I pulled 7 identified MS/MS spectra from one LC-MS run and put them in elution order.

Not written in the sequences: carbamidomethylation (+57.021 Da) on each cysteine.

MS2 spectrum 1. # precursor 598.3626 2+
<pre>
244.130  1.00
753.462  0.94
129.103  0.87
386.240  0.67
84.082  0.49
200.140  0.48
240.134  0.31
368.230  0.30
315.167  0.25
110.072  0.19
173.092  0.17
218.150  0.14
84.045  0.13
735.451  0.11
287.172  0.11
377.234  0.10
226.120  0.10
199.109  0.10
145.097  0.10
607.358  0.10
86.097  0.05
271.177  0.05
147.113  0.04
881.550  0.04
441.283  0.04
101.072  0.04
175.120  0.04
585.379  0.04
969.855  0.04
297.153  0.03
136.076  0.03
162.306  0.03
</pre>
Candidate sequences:
* TAAAKPAAKPAAK | 0.99
Modifications: none; Theoretical neutral mass: 1194.7085 Da; Precursor error: +1.8 ppm; Backbone bonds with an ion: 7 of 12; Observed mass: 1194.711 Da
Fragment annotation:
- y1, 147.113
- y2, 218.150
- y4, 386.240
- y8, 753.462
- y8²⁺, 377.234
- y9, 881.550
- y9²⁺, 441.283
- b2, 173.092
- b3, 244.130
- b4, 315.167
- y1-H2O, 129.103
- y2-H2O, 200.140
- y3-H2O, 271.177
- y4-H2O, 368.230
- b3-H2O, 226.120
- b4-H2O, 297.153
- a2, 145.097
- a4, 287.172
- PAA internal, 240.134
- imm K-NH3, 84.082

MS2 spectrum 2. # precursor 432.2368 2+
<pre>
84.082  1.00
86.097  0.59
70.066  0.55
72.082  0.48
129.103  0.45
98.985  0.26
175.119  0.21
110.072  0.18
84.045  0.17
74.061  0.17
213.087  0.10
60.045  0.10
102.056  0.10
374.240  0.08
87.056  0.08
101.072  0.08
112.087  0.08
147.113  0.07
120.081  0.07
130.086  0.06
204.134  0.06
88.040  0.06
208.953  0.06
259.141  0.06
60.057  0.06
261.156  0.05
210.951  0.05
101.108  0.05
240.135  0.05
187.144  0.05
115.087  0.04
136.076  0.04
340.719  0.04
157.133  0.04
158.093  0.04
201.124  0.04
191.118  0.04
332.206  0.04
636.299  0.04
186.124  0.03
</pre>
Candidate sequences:
* KVM[Oxidation]DLGGK | 0.99
Modifications: oxidation on M3; Theoretical neutral mass: 862.4582 Da; Precursor error: +0.9 ppm; Backbone bonds with an ion: 5 of 7; Observed mass: 862.459 Da
Fragment annotation:
- y1, 147.113
- y2, 204.134
- y3, 261.156
- y4, 374.240
- y6, 636.299
- y1-H2O, 129.103
- y1-NH3, 130.086
- y2-H2O, 186.124
- a1, 101.108
- imm V, 72.082
- imm K-NH3, 84.082
- imm L/I, 86.097
- imm D, 88.040

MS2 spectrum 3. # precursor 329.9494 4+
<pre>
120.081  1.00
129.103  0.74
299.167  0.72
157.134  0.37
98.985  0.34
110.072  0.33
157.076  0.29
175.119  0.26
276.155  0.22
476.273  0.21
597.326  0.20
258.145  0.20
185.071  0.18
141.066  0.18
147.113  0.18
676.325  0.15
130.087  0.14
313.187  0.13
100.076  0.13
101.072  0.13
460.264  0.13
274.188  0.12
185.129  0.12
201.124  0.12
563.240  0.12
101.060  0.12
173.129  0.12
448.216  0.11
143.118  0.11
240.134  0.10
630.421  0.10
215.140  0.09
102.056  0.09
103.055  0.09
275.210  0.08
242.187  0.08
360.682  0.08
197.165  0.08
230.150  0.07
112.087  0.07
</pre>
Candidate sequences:
* VATDATKLEIKK | 0.90
Modifications: none; Theoretical neutral mass: 1315.7711 Da; Precursor error: -2.0 ppm; Backbone bonds with an ion: 3 of 11; Observed mass: 1315.768 Da
Fragment annotation:
- y1, 147.113
- y2, 275.210
- y5, 630.421
- y1-H2O, 129.103
- y1-NH3, 130.087
- a2, 143.118
- imm E, 102.056

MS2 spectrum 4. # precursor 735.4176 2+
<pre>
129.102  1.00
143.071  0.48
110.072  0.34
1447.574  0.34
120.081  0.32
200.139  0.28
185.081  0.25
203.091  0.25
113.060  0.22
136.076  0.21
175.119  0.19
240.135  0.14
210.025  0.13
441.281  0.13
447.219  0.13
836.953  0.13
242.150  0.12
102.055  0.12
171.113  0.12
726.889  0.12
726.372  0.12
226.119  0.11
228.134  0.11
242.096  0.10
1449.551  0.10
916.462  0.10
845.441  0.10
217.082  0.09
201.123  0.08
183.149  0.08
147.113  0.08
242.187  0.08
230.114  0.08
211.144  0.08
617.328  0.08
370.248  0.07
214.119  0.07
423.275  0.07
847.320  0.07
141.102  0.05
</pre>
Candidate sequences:
* VAAKALADLGLKEGN | 0.90
Modifications: none; Theoretical neutral mass: 1468.8249 Da; Precursor error: -2.9 ppm; Backbone bonds with an ion: 8 of 14; Observed mass: 1468.821 Da
Fragment annotation:
- y4, 447.219
- y6, 617.328
- y8, 845.441
- y9, 916.462
- b2, 171.113
- b3, 242.150
- b4, 370.248
- b5, 441.281
- b5-H2O, 423.275
- imm E, 102.055

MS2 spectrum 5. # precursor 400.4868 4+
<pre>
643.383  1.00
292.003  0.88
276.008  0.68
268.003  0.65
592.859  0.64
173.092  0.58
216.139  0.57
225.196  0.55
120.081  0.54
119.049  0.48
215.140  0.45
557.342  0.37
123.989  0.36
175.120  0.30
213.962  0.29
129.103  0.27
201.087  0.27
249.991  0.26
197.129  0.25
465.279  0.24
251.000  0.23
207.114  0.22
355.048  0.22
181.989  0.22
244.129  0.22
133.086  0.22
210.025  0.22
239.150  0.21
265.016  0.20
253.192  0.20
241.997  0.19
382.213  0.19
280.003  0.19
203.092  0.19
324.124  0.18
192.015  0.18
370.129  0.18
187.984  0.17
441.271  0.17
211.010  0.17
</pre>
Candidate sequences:
* AEITAALVKELRER | 0.90
Modifications: none; Theoretical neutral mass: 1597.9152 Da; Precursor error: +1.8 ppm; Backbone bonds with an ion: 6 of 13; Observed mass: 1597.918 Da
Fragment annotation:
- y1, 175.120
- y7²⁺, 465.279
- y9²⁺, 557.342
- y10²⁺, 592.859
- y11²⁺, 643.383
- b2, 201.087
- a2, 173.092
- TAA internal, 244.129

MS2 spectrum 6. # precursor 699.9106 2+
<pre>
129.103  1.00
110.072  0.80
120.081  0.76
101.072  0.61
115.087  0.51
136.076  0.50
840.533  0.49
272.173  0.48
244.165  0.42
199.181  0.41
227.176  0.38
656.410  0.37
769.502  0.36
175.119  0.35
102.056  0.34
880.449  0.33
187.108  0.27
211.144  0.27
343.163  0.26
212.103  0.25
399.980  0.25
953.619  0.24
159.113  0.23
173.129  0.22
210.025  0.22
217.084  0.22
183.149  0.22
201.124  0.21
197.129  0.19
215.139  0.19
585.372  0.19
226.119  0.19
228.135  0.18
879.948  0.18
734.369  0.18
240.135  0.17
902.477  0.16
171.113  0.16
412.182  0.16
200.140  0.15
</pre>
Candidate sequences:
* VAQM[Oxidation]LAIAPSILR | 0.99
Modifications: oxidation on M4; Theoretical neutral mass: 1397.8065 Da; Precursor error: +0.1 ppm; Backbone bonds with an ion: 7 of 12; Observed mass: 1397.807 Da
Fragment annotation:
- y1, 175.119
- y5, 585.372
- y6, 656.410
- y7, 769.502
- y8, 840.533
- y9, 953.619
- b2, 171.113
- imm Q, 101.072

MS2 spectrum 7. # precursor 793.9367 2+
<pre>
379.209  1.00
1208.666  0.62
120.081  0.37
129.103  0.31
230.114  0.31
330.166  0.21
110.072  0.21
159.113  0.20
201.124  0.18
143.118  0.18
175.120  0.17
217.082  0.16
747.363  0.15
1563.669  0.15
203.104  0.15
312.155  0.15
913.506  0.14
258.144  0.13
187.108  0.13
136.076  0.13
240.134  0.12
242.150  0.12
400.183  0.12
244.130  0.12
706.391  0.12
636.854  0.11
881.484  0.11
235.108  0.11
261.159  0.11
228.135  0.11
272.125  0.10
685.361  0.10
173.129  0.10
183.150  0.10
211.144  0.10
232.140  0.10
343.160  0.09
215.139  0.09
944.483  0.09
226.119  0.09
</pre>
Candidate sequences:
* SLNPRDVVIVDFGR | 0.90
Modifications: none; Theoretical neutral mass: 1585.8576 Da; Precursor error: +0.8 ppm; Backbone bonds with an ion: 6 of 13; Observed mass: 1585.859 Da
Fragment annotation:
- y1, 175.120
- y2, 232.140
- y3, 379.209
- y6, 706.391
- y11²⁺, 636.854
- b2, 201.124
- b8, 881.484
- b11, 1208.666
- y12-NH3²⁺, 685.361
- a2, 173.129
- LN internal, 228.135
- imm F, 120.081

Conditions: enzyme=trypsin. Mass spectrometer Q Exactive HF, fragmentation HCD.